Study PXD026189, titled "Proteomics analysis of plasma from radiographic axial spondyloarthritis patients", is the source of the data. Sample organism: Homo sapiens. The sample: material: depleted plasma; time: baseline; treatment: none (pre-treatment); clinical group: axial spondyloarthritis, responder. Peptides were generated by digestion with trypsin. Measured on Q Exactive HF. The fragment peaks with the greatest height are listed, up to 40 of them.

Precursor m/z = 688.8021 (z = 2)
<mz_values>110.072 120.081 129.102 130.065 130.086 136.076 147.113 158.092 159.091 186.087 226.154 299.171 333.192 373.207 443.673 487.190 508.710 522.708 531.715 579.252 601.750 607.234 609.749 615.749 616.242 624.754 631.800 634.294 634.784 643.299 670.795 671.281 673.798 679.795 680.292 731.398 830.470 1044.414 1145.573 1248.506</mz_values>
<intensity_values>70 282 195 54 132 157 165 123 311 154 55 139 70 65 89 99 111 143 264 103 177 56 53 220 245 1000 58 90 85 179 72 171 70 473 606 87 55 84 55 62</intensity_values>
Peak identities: {"147.113": "y1", "333.192": "y2", "186.087": "b2", "299.171": "b3", "1044.414": "b9", "129.102": "y1-18", "130.086": "y1-17", "158.092": "a2", "679.795": "p-18^2", "680.292": "p-17^2", "120.081": "F immonium", "159.091": "W immonium"}
Suggested sequence: NALFC[Carbamidomethyl]LESAWK + a calcium ion in place of two protons (+37.947 Da) (site open) - low
Neutral mass: 1375.590 Da